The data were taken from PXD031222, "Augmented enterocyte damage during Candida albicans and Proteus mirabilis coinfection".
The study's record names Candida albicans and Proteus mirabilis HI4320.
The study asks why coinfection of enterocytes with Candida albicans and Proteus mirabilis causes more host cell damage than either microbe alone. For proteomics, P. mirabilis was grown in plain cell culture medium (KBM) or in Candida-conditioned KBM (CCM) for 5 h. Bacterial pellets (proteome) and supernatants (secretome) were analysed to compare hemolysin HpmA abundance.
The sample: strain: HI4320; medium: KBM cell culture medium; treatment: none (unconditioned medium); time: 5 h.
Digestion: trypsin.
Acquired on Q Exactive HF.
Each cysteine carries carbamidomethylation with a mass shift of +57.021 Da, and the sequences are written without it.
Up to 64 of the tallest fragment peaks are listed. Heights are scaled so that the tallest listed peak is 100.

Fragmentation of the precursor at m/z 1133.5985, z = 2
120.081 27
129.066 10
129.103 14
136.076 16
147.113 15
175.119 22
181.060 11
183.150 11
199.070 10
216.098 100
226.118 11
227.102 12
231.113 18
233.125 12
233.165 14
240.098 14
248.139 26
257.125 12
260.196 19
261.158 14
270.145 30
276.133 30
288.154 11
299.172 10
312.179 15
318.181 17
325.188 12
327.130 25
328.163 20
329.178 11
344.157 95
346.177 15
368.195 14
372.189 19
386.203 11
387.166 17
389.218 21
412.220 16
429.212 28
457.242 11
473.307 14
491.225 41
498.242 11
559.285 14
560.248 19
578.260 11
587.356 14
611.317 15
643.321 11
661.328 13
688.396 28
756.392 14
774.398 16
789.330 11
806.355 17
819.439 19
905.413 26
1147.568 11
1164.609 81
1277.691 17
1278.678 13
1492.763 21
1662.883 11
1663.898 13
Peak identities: 120.081 (imm F), 129.103 (y1-H2O), 147.113 (y1), 199.070 (b2-NH3), 216.098 (b2), 233.165 (int(FL-CO)), 248.139 (int(QF-CO)), 257.125 (int(QQ)), 260.196 (y2), 261.158 (int(FL)), 276.133 (int(QF)), 318.181 (int(FLG)), 327.130 (b3-NH3), 328.163 (int(NNV)), 344.157 (b3), 346.177 (int(PTF)), 386.203 (int(GLSQ)), 389.218 (int(QFL)), 429.212 (int(TNNV)), 473.307 (y4), 491.225 (b4), 578.260 (int(PTFMT)), 587.356 (y5), 643.321 (b6-H2O), 661.328 (b6), 688.396 (y6), 819.439 (y7), 1147.568 (y10-NH3), 1164.609 (y10), 1277.691 (y11), 1492.763 (y13), 1662.883 (y15), 1663.898 (y15 M+1)
Proposed sequence: SQQFLGLSQLPTFMTNNVIK - firm, 99%
Molecular formula: C102H164N26O30S | Precursor error: -0.1 ppm | Matched intensity: 64% | Backbone bonds with an ion: 14 of 19 | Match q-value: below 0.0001 | From protein: Modulator of drug activity B (Putative subunit of NADPH quinone reductase) (mdaB, B4F091) | Protein's organism: Proteus mirabilis | Measured neutral mass: 2265.182 Da